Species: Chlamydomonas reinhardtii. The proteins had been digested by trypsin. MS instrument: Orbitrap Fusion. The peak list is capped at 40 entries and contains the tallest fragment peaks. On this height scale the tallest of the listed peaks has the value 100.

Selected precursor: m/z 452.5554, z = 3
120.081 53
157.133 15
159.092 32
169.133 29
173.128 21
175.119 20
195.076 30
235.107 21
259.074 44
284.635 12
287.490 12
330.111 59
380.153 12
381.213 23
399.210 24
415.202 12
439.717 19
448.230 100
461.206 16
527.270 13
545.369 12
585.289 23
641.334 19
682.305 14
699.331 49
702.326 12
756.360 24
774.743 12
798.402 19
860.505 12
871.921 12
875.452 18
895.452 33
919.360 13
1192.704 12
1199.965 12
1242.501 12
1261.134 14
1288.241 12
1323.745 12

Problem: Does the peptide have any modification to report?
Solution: Yes. The peptide carries the following: oxidation on M2.

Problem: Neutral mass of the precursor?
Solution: M = (m/z − 1.00728) × 3 = 1354.644 Da.

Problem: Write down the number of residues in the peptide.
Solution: Peptide length = 11 residues.

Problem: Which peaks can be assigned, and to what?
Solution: 175.119 (y1 +R); 399.210 (y3 +SH); 585.289 (y4 +W); 699.331 (y5 +N); 798.402 (y6 +V); 895.452 (y7 +P); 448.230 (y7^2+); 461.206 (b4); 284.635 (y4-NH3^2+); 682.305 (y5-NH3); 439.717 (y7-NH3^2+); 259.074 (b2-H2O); 330.111 (b3-H2O); 159.092 (imm W)

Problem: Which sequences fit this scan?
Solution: EM(ox)ALPVNWSHR
How sure: 99%

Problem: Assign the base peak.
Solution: The identity of the m/z 448.230 peak is y7^2+: the last 7 residues (PVNWSHR), charge 2+.